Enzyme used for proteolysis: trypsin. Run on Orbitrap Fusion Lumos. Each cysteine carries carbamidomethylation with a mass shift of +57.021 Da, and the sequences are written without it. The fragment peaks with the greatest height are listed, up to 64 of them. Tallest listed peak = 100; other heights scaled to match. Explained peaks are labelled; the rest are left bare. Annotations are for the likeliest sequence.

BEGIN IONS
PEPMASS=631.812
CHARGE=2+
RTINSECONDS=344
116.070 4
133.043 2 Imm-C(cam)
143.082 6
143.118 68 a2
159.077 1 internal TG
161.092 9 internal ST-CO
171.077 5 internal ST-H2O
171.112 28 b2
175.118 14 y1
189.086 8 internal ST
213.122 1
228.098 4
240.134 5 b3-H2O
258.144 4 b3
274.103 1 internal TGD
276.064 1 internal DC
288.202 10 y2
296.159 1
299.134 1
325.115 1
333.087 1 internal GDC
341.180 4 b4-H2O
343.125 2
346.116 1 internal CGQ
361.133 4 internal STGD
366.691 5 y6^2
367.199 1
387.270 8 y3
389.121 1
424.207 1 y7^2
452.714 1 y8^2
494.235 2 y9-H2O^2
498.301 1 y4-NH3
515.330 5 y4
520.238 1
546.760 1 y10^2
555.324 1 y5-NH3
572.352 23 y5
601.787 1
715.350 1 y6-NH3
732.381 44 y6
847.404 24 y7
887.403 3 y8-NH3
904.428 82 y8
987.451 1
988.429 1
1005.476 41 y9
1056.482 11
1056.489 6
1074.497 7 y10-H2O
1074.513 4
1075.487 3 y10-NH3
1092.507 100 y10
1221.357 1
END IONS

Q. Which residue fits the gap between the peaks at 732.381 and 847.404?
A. The interval measures 115.023 and matches aspartate (D), residue mass 115.027.

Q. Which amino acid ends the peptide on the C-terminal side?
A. Arginine [R].

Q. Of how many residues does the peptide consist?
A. It contains 12 residues.

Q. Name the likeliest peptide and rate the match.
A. AVSTGDCGQVLR 99%

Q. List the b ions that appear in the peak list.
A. b2 and b3.

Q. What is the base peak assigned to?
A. Ion y10 is the peak at m/z 1092.507: the last 10 residues (STGDCGQVLR), charge 1+.

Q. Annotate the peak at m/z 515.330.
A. Assignment for m/z 515.330: y4, i.e. the last 4 residues (QVLR), charge 1+.